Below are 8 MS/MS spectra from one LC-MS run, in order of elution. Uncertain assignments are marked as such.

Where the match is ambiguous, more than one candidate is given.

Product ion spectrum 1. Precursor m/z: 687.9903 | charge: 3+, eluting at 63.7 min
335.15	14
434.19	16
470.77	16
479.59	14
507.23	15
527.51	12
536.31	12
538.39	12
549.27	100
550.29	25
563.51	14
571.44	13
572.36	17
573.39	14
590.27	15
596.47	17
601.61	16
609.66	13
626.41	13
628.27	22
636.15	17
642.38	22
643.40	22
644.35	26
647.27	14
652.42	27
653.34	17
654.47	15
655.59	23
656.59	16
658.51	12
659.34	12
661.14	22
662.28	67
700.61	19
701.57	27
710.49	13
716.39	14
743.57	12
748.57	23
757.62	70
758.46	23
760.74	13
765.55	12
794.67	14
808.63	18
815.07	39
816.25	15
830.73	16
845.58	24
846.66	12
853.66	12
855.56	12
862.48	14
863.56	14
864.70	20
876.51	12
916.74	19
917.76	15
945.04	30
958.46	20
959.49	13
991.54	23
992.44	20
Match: GHYTEGAELIDS(+27.99)VLDVC(+57.02)R [probable]
Mass error: +0.8 ppm; Intensity explained: 36%
Fragment ions:
335.15	14	y2
434.19	16	y3
470.77	16	n/a
479.59	14	n/a
507.23	15	n/a
527.51	12	n/a
536.31	12	b10++
538.39	12	n/a
549.27	100	y4
550.29	25	y4 isotope
563.51	14	n/a
571.44	13	n/a
572.36	17	n/a
573.39	14	n/a
590.27	15	n/a
596.47	17	n/a
601.61	16	n/a
609.66	13	y10++
626.41	13	n/a
628.27	22	n/a
636.15	17	n/a
642.38	22	n/a
643.40	22	n/a
644.35	26	n/a
647.27	14	n/a
652.42	27	n/a
653.34	17	n/a
654.47	15	n/a
655.59	23	n/a
656.59	16	n/a
658.51	12	n/a
659.34	12	n/a
661.14	22	n/a
662.28	67	y5
700.61	19	n/a
701.57	27	n/a
710.49	13	n/a
716.39	14	b7
743.57	12	n/a
748.57	23	n/a
757.62	70	b14++
758.46	23	n/a
760.74	13	n/a
765.55	12	n/a
794.67	14	n/a
808.63	18	n/a
815.07	39	b15++
816.25	15	n/a
830.73	16	n/a
845.58	24	n/a
846.66	12	n/a
853.66	12	n/a
855.56	12	n/a
862.48	14	n/a
863.56	14	n/a
864.70	20	b16++
876.51	12	y7
916.74	19	n/a
917.76	15	n/a
945.04	30	n/a
958.46	20	b9
959.49	13	b9 isotope
991.54	23	y8
992.44	20	n/a

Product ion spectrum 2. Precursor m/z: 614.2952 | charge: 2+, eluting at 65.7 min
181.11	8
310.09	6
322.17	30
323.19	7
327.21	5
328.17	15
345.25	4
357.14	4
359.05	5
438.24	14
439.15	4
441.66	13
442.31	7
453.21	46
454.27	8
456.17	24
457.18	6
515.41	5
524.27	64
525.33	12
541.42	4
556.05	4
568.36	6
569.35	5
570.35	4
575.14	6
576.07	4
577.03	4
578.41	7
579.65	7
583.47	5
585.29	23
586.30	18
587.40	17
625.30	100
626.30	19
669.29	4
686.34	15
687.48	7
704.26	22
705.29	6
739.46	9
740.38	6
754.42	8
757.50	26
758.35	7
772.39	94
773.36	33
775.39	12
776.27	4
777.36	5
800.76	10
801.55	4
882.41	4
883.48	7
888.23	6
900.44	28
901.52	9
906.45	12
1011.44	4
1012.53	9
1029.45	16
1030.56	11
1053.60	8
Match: (+42.01)-VGEQFTAMFR [probable]
Mass error: +0.4 ppm; Intensity explained: 78%
Fragment ions:
181.11	8	b2-H2O
310.09	6	b3-H2O
322.17	30	y2
323.19	7	n/a
327.21	5	n/a
328.17	15	b3
345.25	4	n/a
357.14	4	n/a
359.05	5	n/a
438.24	14	b4-H2O
439.15	4	n/a
441.66	13	y7-H2O++
442.31	7	n/a
453.21	46	y3
454.27	8	y3 isotope
456.17	24	b4
457.18	6	b4 isotope
515.41	5	y8++
524.27	64	y4
525.33	12	y4 isotope
541.42	4	n/a
556.05	4	n/a
568.36	6	n/a
569.35	5	n/a
570.35	4	n/a
575.14	6	n/a
576.07	4	n/a
577.03	4	n/a
578.41	7	n/a
579.65	7	n/a
583.47	5	n/a
585.29	23	b5-H2O
586.30	18	n/a
587.40	17	n/a
625.30	100	y5
626.30	19	y5 isotope
669.29	4	n/a
686.34	15	b6-H2O
687.48	7	b6-H2O isotope
704.26	22	b6
705.29	6	b6 isotope
739.46	9	n/a
740.38	6	n/a
754.42	8	y6-H2O
757.50	26	n/a
758.35	7	n/a
772.39	94	y6
773.36	33	y6 isotope
775.39	12	b7
776.27	4	b7 isotope
777.36	5	n/a
800.76	10	n/a
801.55	4	n/a
882.41	4	y7-H2O
883.48	7	y7-NH3
888.23	6	n/a
900.44	28	y7
901.52	9	y7 isotope
906.45	12	b8
1011.44	4	y8-H2O
1012.53	9	y8-NH3
1029.45	16	y8
1030.56	11	y8 isotope
1053.60	8	b9

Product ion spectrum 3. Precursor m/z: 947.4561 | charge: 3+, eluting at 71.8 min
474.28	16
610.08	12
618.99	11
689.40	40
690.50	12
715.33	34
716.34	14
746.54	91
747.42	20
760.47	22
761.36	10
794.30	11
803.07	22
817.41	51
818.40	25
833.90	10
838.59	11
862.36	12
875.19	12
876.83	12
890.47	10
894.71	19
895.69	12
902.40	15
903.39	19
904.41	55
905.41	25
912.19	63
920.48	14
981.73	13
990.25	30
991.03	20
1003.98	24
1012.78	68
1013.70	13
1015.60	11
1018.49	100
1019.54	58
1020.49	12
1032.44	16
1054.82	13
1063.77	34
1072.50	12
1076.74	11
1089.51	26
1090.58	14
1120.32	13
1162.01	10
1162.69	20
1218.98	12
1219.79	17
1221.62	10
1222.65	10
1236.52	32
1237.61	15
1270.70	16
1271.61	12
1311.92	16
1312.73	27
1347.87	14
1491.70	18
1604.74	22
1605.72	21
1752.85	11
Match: (+27.99)-AGPYGQIFRPDNFIFGQSGAGNNWAK [likely]
Fragment ions:
474.28	16	b5
610.08	12	n/a
618.99	11	y12++
689.40	40	y6
690.50	12	y6 isotope
715.33	34	b7
716.34	14	b7 isotope
746.54	91	b13++
747.42	20	n/a
760.47	22	y7
761.36	10	y7 isotope
794.30	11	n/a
803.07	22	b14++
817.41	51	y8
818.40	25	y8 isotope
833.90	10	n/a
838.59	11	n/a
862.36	12	b8
875.19	12	n/a
876.83	12	b15++
890.47	10	n/a
894.71	19	n/a
895.69	12	n/a
902.40	15	n/a
903.39	19	n/a
904.41	55	y9
905.41	25	y9 isotope
912.19	63	y17++
920.48	14	n/a
981.73	13	n/a
990.25	30	y18++
991.03	20	n/a
1003.98	24	n/a
1012.78	68	b18++
1013.70	13	n/a
1015.60	11	n/a
1018.49	100	b9
1019.54	58	b9 isotope
1020.49	12	n/a
1032.44	16	y10
1054.82	13	n/a
1063.77	34	y19++
1072.50	12	y11-NH3
1076.74	11	b20++
1089.51	26	y11
1090.58	14	y11 isotope
1120.32	13	y20++
1162.01	10	b22++
1162.69	20	n/a
1218.98	12	b23++
1219.79	17	n/a
1221.62	10	n/a
1222.65	10	n/a
1236.52	32	y12
1237.61	15	y12 isotope
1270.70	16	n/a
1271.61	12	n/a
1311.92	16	n/a
1312.73	27	n/a
1347.87	14	b25++
1491.70	18	b13
1604.74	22	b14
1605.72	21	b14 isotope
1752.85	11	n/a

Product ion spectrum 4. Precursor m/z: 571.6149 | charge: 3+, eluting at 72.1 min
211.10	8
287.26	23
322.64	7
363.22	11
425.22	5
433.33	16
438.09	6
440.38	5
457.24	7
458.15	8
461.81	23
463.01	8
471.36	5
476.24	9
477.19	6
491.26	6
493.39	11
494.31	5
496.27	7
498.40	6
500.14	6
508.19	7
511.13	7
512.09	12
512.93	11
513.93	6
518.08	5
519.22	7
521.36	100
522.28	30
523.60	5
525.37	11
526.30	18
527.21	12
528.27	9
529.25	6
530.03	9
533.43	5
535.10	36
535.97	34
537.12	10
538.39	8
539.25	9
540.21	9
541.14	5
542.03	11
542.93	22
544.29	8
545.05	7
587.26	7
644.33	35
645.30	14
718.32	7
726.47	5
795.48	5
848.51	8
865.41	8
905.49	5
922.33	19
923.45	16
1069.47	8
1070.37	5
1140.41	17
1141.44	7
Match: (+42.01)-LHFFMM(+15.99)GFAPLTSR [likely]; alternatively (+42.01)-LHFFM(+15.99)MGFAPLTSR [unlikely]
These differ only in where the modification sits.
Fragment ions (best match):
211.10	8	n/a
287.26	23	y5++
322.64	7	y6++
363.22	11	y3
425.22	5	n/a
433.33	16	b6++
438.09	6	n/a
440.38	5	n/a
457.24	7	n/a
458.15	8	y4-H2O
461.81	23	b7++
463.01	8	n/a
471.36	5	n/a
476.24	9	y4
477.19	6	n/a
491.26	6	n/a
493.39	11	n/a
494.31	5	n/a
496.27	7	n/a
498.40	6	y9++
500.14	6	n/a
508.19	7	n/a
511.13	7	n/a
512.09	12	n/a
512.93	11	n/a
513.93	6	n/a
518.08	5	n/a
519.22	7	n/a
521.36	100	n/a
522.28	30	n/a
523.60	5	n/a
525.37	11	n/a
526.30	18	b8-H2O++
527.21	12	n/a
528.27	9	n/a
529.25	6	n/a
530.03	9	n/a
533.43	5	n/a
535.10	36	b8++
535.97	34	n/a
537.12	10	n/a
538.39	8	n/a
539.25	9	n/a
540.21	9	n/a
541.14	5	n/a
542.03	11	n/a
542.93	22	n/a
544.29	8	n/a
545.05	7	n/a
587.26	7	b4
644.33	35	y6
645.30	14	y6 isotope
718.32	7	b5
726.47	5	b12++
795.48	5	n/a
848.51	8	y8
865.41	8	b6
905.49	5	n/a
922.33	19	b7
923.45	16	n/a
1069.47	8	b8
1070.37	5	b8 isotope
1140.41	17	b9
1141.44	7	b9 isotope

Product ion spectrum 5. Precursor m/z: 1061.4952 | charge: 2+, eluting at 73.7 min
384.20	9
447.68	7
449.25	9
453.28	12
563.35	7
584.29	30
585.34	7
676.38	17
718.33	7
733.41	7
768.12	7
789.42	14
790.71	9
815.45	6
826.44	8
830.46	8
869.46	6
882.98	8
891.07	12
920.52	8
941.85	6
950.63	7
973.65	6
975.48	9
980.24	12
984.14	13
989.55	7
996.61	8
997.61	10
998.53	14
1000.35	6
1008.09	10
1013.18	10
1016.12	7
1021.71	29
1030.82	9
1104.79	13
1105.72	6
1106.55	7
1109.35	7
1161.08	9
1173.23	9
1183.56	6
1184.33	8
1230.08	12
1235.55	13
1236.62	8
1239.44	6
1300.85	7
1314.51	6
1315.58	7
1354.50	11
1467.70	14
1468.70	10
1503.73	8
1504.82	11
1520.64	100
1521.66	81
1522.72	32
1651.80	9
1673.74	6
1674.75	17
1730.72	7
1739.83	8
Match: (+26.02)-SGAAASMPGMMDTVLNLGMNK [likely]
Fragment ions:
384.20	9	b5
447.68	7	n/a
449.25	9	y4
453.28	12	b6-H2O
563.35	7	n/a
584.29	30	b7-H2O
585.34	7	b7-H2O isotope
676.38	17	y6
718.33	7	n/a
733.41	7	n/a
768.12	7	n/a
789.42	14	y7
790.71	9	n/a
815.45	6	n/a
826.44	8	y15++
830.46	8	n/a
869.46	6	b10-H2O
882.98	8	n/a
891.07	12	n/a
920.52	8	n/a
941.85	6	n/a
950.63	7	n/a
973.65	6	n/a
975.48	9	n/a
980.24	12	n/a
984.14	13	n/a
989.55	7	y9
996.61	8	n/a
997.61	10	n/a
998.53	14	n/a
1000.35	6	b11-H2O
1008.09	10	n/a
1013.18	10	n/a
1016.12	7	n/a
1021.71	29	n/a
1030.82	9	n/a
1104.79	13	n/a
1105.72	6	n/a
1106.55	7	n/a
1109.35	7	n/a
1161.08	9	n/a
1173.23	9	n/a
1183.56	6	n/a
1184.33	8	n/a
1230.08	12	n/a
1235.55	13	y11
1236.62	8	y11 isotope
1239.44	6	n/a
1300.85	7	n/a
1314.51	6	n/a
1315.58	7	b14-H2O
1354.50	11	n/a
1467.70	14	n/a
1468.70	10	n/a
1503.73	8	y14-NH3
1504.82	11	n/a
1520.64	100	y14
1521.66	81	y14 isotope
1522.72	32	n/a
1651.80	9	y15
1673.74	6	b17
1674.75	17	n/a
1730.72	7	b18
1739.83	8	n/a

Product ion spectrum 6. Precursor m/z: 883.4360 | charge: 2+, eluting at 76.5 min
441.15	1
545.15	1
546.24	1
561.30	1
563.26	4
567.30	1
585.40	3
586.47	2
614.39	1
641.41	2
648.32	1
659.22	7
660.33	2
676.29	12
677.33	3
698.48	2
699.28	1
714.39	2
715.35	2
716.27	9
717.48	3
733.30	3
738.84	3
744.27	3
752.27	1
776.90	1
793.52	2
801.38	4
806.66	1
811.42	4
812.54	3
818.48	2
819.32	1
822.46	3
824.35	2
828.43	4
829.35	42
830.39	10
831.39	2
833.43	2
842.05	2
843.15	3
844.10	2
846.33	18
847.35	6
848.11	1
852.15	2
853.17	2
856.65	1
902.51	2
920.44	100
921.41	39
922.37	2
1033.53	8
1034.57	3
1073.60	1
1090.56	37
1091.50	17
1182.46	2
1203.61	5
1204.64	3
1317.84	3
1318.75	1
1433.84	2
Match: DFADNLGIPFLETS(+27.99)AK [possible]; alternatively DFADNLGIPFLET(+27.99)SAK [unlikely]
These differ only in where the modification sits.
Fragment ions (best match):
441.15	1	n/a
545.15	1	n/a
546.24	1	n/a
561.30	1	n/a
563.26	4	n/a
567.30	1	n/a
585.40	3	n/a
586.47	2	n/a
614.39	1	n/a
641.41	2	n/a
648.32	1	n/a
659.22	7	n/a
660.33	2	n/a
676.29	12	b6 or y6
677.33	3	n/a
698.48	2	n/a
699.28	1	n/a
714.39	2	n/a
715.35	2	n/a
716.27	9	b7-NH3
717.48	3	n/a
733.30	3	b7
738.84	3	n/a
744.27	3	n/a
752.27	1	n/a
776.90	1	n/a
793.52	2	n/a
801.38	4	n/a
806.66	1	n/a
811.42	4	n/a
812.54	3	n/a
818.48	2	n/a
819.32	1	n/a
822.46	3	n/a
824.35	2	n/a
828.43	4	b8-H2O
829.35	42	b8-NH3
830.39	10	b8-NH3 isotope
831.39	2	n/a
833.43	2	n/a
842.05	2	n/a
843.15	3	n/a
844.10	2	n/a
846.33	18	b8
847.35	6	b8 isotope
848.11	1	n/a
852.15	2	n/a
853.17	2	n/a
856.65	1	n/a
902.51	2	y8-H2O
920.44	100	y8
921.41	39	y8 isotope
922.37	2	n/a
1033.53	8	y9
1034.57	3	y9 isotope
1073.60	1	n/a
1090.56	37	y10
1091.50	17	y10 isotope
1182.46	2	n/a
1203.61	5	n/a
1204.64	3	n/a
1317.84	3	n/a
1318.75	1	n/a
1433.84	2	n/a

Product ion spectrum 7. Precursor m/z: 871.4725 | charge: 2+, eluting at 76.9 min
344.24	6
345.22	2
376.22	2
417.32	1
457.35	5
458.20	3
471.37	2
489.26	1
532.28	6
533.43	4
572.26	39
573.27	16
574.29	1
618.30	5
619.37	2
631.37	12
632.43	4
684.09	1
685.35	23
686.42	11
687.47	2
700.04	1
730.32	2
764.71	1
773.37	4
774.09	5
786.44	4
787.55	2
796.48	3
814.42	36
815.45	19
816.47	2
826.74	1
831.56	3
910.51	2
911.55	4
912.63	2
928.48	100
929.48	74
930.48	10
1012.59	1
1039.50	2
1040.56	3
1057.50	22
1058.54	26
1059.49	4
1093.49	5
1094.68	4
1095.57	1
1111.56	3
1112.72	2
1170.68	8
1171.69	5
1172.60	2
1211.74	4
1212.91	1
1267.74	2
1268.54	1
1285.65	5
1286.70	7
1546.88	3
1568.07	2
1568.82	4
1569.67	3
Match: (+26.02)-AVFLDLEPTVVDEIR [probable]
Mass error: +0.4 ppm; Intensity explained: 79%
Fragment ions:
344.24	6	b3
345.22	2	n/a
376.22	2	n/a
417.32	1	y3
457.35	5	b4
458.20	3	n/a
471.37	2	n/a
489.26	1	n/a
532.28	6	y4
533.43	4	n/a
572.26	39	b5
573.27	16	b5 isotope
574.29	1	n/a
618.30	5	n/a
619.37	2	n/a
631.37	12	y5
632.43	4	y5 isotope
684.09	1	n/a
685.35	23	b6
686.42	11	b6 isotope
687.47	2	n/a
700.04	1	n/a
730.32	2	y6
764.71	1	n/a
773.37	4	y13++
774.09	5	n/a
786.44	4	a7
787.55	2	n/a
796.48	3	b7-H2O
814.42	36	b7
815.45	19	b7 isotope
816.47	2	n/a
826.74	1	n/a
831.56	3	y7
910.51	2	y8-H2O
911.55	4	n/a
912.63	2	n/a
928.48	100	y8
929.48	74	y8 isotope
930.48	10	n/a
1012.59	1	b9
1039.50	2	y9-H2O
1040.56	3	y9-NH3
1057.50	22	y9
1058.54	26	n/a
1059.49	4	n/a
1093.49	5	b10-H2O
1094.68	4	n/a
1095.57	1	n/a
1111.56	3	b10
1112.72	2	b10 isotope
1170.68	8	y10
1171.69	5	y10 isotope
1172.60	2	n/a
1211.74	4	n/a
1212.91	1	n/a
1267.74	2	n/a
1268.54	1	n/a
1285.65	5	y11
1286.70	7	n/a
1546.88	3	n/a
1568.07	2	n/a
1568.82	4	n/a
1569.67	3	n/a

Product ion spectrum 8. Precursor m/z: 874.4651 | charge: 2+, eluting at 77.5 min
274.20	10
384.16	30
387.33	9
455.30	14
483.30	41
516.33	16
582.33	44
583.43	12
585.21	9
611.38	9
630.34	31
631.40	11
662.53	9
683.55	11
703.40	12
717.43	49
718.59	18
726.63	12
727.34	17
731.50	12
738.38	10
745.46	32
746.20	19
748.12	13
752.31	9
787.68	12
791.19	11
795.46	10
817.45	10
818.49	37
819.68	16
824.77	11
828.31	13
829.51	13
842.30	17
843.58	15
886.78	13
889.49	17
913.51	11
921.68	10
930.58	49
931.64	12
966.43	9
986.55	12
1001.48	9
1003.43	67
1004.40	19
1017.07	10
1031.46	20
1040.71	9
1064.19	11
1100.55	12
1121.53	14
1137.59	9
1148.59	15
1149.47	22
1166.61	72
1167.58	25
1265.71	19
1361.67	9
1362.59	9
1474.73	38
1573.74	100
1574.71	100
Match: (+42.01)-ILDVVYNATSNELVR [probable]
Mass error: +0.2 ppm; Intensity explained: 74%
Fragment ions:
274.20	10	y2
384.16	30	b3
387.33	9	y3
455.30	14	a4
483.30	41	b4
516.33	16	y4
582.33	44	b5
583.43	12	b5 isotope
585.21	9	n/a
611.38	9	n/a
630.34	31	y5
631.40	11	y5 isotope
662.53	9	n/a
683.55	11	n/a
703.40	12	n/a
717.43	49	y6
718.59	18	y6 isotope
726.63	12	n/a
727.34	17	b6-H2O
731.50	12	n/a
738.38	10	n/a
745.46	32	b6
746.20	19	n/a
748.12	13	n/a
752.31	9	n/a
787.68	12	n/a
791.19	11	n/a
795.46	10	n/a
817.45	10	n/a
818.49	37	y7
819.68	16	y7 isotope
824.77	11	n/a
828.31	13	n/a
829.51	13	n/a
842.30	17	n/a
843.58	15	n/a
886.78	13	n/a
889.49	17	y8
913.51	11	b8-NH3
921.68	10	n/a
930.58	49	b8
931.64	12	b8 isotope
966.43	9	n/a
986.55	12	y9-NH3
1001.48	9	n/a
1003.43	67	y9
1004.40	19	y9 isotope
1017.07	10	n/a
1031.46	20	b9
1040.71	9	n/a
1064.19	11	n/a
1100.55	12	b10-H2O
1121.53	14	n/a
1137.59	9	n/a
1148.59	15	y10-H2O
1149.47	22	n/a
1166.61	72	y10
1167.58	25	y10 isotope
1265.71	19	y11
1361.67	9	b12
1362.59	9	b12 isotope
1474.73	38	b13
1573.74	100	b14
1574.71	100	b14 isotope

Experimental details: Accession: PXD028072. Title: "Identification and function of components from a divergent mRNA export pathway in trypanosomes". The specimen is from Trypanosoma cruzi Dm28c. The study looks for protein interactors of the mRNA export factors TcSub2 and TceIF4AIII in Trypanosoma cruzi, to find new parts of the trypanosome mRNA maturation and export machinery. Each bait purification is paired with a wild-type control purification. The sample: strain: Dm28c; genotype: wild type. The proteins had been digested by trypsin. What were the spectra measured on? LTQ Orbitrap XL ETD. Expect fragment mass errors of up to 0.5 m/z.